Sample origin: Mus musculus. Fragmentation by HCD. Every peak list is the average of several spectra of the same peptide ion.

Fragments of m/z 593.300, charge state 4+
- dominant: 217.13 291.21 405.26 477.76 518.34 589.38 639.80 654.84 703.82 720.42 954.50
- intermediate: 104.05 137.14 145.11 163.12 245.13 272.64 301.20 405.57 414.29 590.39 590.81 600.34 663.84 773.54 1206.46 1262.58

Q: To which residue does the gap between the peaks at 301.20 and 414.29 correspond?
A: It works out to 113.09, which fits leucine or isoleucine (L/I) (residue mass 113.08).

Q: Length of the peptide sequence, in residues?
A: Its length is 18 residues.

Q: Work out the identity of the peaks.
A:
m/z 291.21: y1 +K(+144.10)
m/z 405.26: y2 +N
m/z 518.34: y3 +L
m/z 589.38: y4 +A
m/z 720.42: y5 +M
m/z 301.20: b2 +(+144.10)-GV
m/z 414.29: b3 +L
m/z 600.34: b5 +AD
m/z 639.80: b10(2+)
m/z 703.82: b11(2+) +Q
m/z 954.50: b8-H3PO4
m/z 477.76: b8-H3PO4(2+)
m/z 590.81: b10-H3PO4(2+)
m/z 654.84: b11-H3PO4(2+)
m/z 217.13: internal PF-CO
m/z 245.13: internal PF
m/z 104.05: immonium M
m/z 145.11: whole tag
m/z 590.39: y4 13C

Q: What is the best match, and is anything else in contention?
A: (+144.10)-GVLADRES(+79.97)PEQPFMALNK(+144.10) (99%)

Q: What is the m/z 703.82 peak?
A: What appears at m/z 703.82 is b11(2+), namely the first 11 residues (GVLADRESPEQ), charge 2+.